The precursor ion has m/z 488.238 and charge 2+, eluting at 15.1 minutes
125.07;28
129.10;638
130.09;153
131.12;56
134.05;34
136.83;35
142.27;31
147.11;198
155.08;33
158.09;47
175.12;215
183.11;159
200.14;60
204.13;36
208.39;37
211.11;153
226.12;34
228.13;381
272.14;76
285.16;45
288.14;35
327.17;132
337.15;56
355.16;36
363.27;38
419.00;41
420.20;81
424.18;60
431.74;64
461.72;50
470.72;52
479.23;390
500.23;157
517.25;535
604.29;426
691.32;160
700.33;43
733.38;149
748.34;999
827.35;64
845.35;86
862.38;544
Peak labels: 158.09: y1-NH3, 175.12: y1, 200.14: a2, 211.11: b2-NH3, 228.13: b2, 272.14: y2-NH3, 285.16: b3, 355.16: b4-NH3, 420.20: y3, 479.23: parent-H2O(2+), 500.23: y4-NH3, 517.25: y4, 604.29: y5, 691.32: y6, 748.34: y7, 845.35: y8-NH3, 862.38: y8
Suggested sequence: INGSSPMNR (very strong, 99%)
PTMs: none
Molecular formula: C38H66N14O14S
Monoisotopic mass: 974.4604 Da
Share of listed intensity explained: 66%
Bond coverage: 7 of 8
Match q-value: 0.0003
From protein: RNA polymerase II degradation factor 1 (DDB_G0270388, Q55BS4)
Position in protein: 167-175
Taxon: Dictyostelium discoideum
Observed mass: 974.461 Da

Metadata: Sample species: Dictyostelium discoideum. O-fucosylated proteins of Dictyostelium discoideum slugs were captured by immunoprecipitation with anti-O-Ser-fucose antibodies. Wild-type AX3 was compared with a spy knockout lacking the O-fucosyltransferase, using three biological replicates with three technical replicates each. Conditions of this sample: strain: AX3; genotype: wild type; treatment: immunoprecipitation with anti-O-Ser-fucose antibody; extract: anti-FOS immunoprecipitate. Enzymatic digestion was performed using trypsin. Data were collected with HCD fragmentation on Q Exactive Plus.